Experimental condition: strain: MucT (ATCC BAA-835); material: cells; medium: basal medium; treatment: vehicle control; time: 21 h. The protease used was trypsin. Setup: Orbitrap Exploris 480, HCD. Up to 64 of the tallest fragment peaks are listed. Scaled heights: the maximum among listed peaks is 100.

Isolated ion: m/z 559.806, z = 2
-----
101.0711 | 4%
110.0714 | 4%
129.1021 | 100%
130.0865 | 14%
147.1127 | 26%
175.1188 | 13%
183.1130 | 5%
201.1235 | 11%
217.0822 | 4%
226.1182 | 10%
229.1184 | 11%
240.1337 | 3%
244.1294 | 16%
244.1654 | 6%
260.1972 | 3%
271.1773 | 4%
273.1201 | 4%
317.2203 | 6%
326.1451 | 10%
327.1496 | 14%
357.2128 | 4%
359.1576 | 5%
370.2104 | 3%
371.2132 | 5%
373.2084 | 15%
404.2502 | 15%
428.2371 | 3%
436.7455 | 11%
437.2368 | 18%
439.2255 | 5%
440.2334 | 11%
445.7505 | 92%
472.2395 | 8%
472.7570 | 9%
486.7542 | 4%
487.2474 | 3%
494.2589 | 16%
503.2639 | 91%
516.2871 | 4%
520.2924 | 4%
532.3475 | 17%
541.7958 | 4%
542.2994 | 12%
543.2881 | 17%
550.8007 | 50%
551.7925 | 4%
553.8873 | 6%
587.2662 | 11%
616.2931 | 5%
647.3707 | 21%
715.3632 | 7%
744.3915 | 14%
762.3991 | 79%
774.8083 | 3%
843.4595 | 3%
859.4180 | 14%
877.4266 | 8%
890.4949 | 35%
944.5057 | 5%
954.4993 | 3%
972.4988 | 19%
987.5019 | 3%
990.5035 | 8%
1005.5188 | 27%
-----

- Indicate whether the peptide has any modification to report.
  The answer is no.

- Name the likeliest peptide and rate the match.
  LDKDDKSGLK (prob. 99%)

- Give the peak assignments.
  y(1)-H2O 129.1021
y(8)++ 445.7505
y(9)++ 503.2639
y(7) 762.3991
precursor-H2O++ 550.8007
y(8) 890.4949
y(9) 1005.5188
y(1) 147.1127
y(6) 647.3707
b(9) 972.4988
y(8)-NH3++ 437.2368
y(5) 532.3475
y(9)-H2O++ 494.2589
internal-DK 244.1294
y(4) 404.2502
b(8) 859.4180
y(7)-H2O 744.3915
y(1)-NH3 130.0865
a(2) 201.1235
y(8)-H2O++ 436.7455
b(2) 229.1184
b(5) 587.2662
b(4) 472.2395
b(6) 715.3632
y(3) 317.2203
internal-DKD 359.1576
a(9) 944.5057
b(3) 357.2128
b(9)++ 486.7542
y(2) 260.1972
internal-KDDK 487.2474
y(9)-H2O 987.5019

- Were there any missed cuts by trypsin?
  Count: 2. Location: after K3 and K6.

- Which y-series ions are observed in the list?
  y1, y2, y3, y4, y5, y6, y7, y8 and y9.